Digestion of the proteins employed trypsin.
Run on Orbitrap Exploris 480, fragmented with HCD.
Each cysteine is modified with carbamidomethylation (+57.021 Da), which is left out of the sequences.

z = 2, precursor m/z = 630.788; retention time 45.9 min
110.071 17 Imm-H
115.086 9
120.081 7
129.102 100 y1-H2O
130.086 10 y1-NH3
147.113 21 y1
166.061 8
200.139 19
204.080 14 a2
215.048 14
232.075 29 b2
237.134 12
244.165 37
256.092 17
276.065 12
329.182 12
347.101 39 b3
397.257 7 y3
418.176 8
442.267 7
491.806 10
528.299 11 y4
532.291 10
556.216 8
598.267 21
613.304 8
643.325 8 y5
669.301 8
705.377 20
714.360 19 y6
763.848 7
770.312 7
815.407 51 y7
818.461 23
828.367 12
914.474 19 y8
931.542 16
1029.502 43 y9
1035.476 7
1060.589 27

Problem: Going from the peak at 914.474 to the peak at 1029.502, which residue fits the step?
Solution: The gap amounts to 115.028; the matching residue is aspartate (D) at residue mass 115.027.

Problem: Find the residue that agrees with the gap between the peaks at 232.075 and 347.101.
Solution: The distance between the peaks is 115.026, which fits the residue mass of aspartate (D), 115.027.

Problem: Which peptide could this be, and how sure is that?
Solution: {"ACDVTADMHIK": "99%"}
Another precursor seems to contribute: AKEIIATVSAEK (2+, m/z 630.36): b2 200.139, b3 329.182, b4 442.267, y7 705.377, y8 818.461, y9 931.542, y10 1060.589